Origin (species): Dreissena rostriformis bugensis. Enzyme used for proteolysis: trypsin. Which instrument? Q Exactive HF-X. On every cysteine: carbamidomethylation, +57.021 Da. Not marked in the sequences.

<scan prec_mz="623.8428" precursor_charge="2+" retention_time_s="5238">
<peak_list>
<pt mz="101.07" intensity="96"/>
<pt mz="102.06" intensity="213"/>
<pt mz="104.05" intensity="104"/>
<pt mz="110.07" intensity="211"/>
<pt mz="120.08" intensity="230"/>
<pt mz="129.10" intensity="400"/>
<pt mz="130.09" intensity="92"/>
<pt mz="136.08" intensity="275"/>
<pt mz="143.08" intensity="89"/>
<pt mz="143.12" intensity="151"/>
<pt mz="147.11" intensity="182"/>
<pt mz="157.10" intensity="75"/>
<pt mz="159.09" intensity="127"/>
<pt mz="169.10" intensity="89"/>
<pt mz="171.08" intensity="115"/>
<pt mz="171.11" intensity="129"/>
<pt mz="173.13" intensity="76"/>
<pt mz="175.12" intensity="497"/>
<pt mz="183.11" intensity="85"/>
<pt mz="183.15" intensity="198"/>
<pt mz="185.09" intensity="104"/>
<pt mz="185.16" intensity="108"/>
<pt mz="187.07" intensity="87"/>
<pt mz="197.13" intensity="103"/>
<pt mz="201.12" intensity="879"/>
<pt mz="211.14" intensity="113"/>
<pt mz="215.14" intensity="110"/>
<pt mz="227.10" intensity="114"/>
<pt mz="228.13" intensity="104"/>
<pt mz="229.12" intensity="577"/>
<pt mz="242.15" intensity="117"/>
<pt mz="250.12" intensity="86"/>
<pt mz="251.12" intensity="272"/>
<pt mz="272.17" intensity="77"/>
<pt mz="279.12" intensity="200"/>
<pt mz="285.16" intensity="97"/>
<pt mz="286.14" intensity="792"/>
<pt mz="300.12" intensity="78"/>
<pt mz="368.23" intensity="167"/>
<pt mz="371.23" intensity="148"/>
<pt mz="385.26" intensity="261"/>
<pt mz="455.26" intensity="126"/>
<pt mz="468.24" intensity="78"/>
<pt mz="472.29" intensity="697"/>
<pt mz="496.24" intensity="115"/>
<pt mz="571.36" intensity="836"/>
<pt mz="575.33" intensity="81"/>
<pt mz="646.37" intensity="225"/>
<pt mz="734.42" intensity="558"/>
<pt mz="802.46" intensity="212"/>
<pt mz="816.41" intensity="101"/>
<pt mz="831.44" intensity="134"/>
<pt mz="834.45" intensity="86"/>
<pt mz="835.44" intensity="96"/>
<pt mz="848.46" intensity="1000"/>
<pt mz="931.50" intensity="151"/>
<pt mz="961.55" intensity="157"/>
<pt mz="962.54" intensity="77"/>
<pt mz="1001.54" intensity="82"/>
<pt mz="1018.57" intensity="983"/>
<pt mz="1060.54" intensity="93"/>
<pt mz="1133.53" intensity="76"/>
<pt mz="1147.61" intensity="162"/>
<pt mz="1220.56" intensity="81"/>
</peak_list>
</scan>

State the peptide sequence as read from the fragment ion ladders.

The uncharged mass of the precursor at m/z 623.8428 (2+) is 1245.671 Da.

y ladder, read from the C-terminal end, beginning with water plus a proton (19.018):
y1 175.12: +156.10 = R
y3 385.26: +210.14 = tentatively L/I + P, order unknown
y4 472.29: +87.03 = S
y5 571.36: +99.07 = V
y6 734.42: +163.06 = Y
y7 848.46: +114.04 = N
y8 961.55: +113.09 = L/I
y9 1018.57: +57.02 = G
y10 1147.61: +129.04 = E
Delta mass, final y ion to intact peptide (MH+): 99.07 = V

The b-ion series, read from the N-terminus, with a start of 1.007 (one proton):
b2 229.12: +228.11 = tentatively D + L/I, or E + V, or M + P, order unknown
b3 286.14: +57.02 = G

These singly charged ions give only part of the sequence: VEGLNYVS{210.14}R. L stands for leucine or isoleucine, which have the same mass.

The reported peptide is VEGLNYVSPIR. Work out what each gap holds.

210.14: PI, 210.137 by calculation
The whole peptide comes to 1245.672 Da, against 1245.671 measured.

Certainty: 99%
Ion assignments: imm(E) at 102.06, imm(Y) at 136.08, internal GL-CO at 143.12, internal SP-CO at 157.10, internal GL at 171.11, y1 at 175.12, internal PI-CO at 183.15, internal SP at 185.09, internal EG at 187.07, a2 at 201.12, internal PI at 211.14, internal LN at 228.13, b2 at 229.12, internal GLN at 285.16, b3 at 286.14, y3-NH3 at 368.23, y3 at 385.26, y4-NH3 at 455.26, y4 at 472.29, b5-NH3 at 496.24, y5 at 571.36, y6 at 734.42, y7-NH3 at 831.44, y7 at 848.46, y8 at 961.55, y9-NH3 at 1001.54, y9 at 1018.57, y10 at 1147.61